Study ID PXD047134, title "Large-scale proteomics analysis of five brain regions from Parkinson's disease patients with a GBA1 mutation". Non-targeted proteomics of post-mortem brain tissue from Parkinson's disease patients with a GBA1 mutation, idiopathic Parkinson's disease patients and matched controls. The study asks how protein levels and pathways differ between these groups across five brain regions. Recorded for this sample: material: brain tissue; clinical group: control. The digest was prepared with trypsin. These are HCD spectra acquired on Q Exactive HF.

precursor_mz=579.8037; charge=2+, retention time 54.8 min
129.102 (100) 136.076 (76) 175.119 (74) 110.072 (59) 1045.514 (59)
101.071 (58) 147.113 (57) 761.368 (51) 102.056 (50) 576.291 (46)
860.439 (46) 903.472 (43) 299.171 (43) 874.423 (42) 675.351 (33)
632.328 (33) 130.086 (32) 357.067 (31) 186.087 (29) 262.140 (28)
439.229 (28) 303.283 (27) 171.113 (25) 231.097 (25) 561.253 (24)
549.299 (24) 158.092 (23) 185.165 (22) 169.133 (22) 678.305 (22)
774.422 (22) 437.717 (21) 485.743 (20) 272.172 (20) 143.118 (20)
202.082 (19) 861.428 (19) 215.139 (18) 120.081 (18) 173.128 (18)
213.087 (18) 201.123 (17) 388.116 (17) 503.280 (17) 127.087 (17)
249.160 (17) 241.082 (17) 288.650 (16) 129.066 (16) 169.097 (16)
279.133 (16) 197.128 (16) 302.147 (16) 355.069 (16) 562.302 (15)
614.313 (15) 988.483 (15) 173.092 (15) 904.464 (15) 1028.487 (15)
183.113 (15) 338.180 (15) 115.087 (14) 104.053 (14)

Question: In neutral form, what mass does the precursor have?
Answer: 1157.593 Da, calculated as (m/z − 1.00728) × 2.

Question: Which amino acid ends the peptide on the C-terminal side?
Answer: K, lysine.

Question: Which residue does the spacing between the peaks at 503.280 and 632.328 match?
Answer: The residue mass of glutamate (E) is 129.043, which matches the gap of 129.048.

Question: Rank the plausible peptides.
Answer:
1. IGQVEEQIDK: firm

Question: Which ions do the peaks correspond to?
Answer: 147.11 (y(1)), 262.14 (y(2)), 503.28 (y(4)), 632.33 (y(5)), 761.37 (y(6)), 860.44 (y(7)), 1045.51 (y(9)), 171.11 (b(2)), 299.17 (b(3)), 129.10 (y(1)-18), 130.09 (y(1)-17), 614.31 (y(5)-18), 485.74 (y(8)-18(2+)), 1028.49 (y(9)-17), 143.12 (a(2)), 101.07 (immonium Q), 102.06 (immonium E)
Likely interfering peptide: EEM[+15.9949]QSNVEVVHTYR/3 at m/z 579.60, with 175.12 (y(1)), 338.18 (y(2)), 439.23 (y(3)), 576.29 (y(4)), 774.42 (y(6)), 903.47 (y(7))